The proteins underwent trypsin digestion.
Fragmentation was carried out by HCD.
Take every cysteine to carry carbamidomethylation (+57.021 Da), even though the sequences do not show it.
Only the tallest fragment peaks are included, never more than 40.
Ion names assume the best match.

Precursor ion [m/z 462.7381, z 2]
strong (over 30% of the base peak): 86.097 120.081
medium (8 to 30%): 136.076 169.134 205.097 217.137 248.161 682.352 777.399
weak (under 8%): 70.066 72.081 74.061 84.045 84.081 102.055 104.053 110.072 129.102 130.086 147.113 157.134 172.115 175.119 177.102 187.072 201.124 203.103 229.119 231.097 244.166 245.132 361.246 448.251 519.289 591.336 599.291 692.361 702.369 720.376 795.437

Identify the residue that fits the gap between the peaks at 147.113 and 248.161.
The peaks are 101.048 apart, matching threonine (T) with residue mass 101.048.

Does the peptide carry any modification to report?
No, none to report.

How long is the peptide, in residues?
The peptide has 8 residues.

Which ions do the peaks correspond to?
y(1) +K	147.113
y(2) +T	248.161
y(3) +L	361.246
y(5) +TE	591.336
y(6) +E	720.376
y(7) +G	777.399
b(2) +FG	205.097
y(1)-H2O	129.102
y(1)-NH3	130.086
y(6)-H2O	702.369
a(2)	177.102
internal GE	187.072
internal ET-CO	203.103
internal ET	231.097
imm. T	74.061
imm. E-H2O	84.045
imm. K-NH3	84.081
imm. L/I	86.097
imm. E	102.055
imm. F	120.081

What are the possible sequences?
FGETELTK
Estimated probability: 99%

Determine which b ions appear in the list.
b2.

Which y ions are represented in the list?
y1, y2, y3, y5, y6 and y7.

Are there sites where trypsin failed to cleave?
Zero.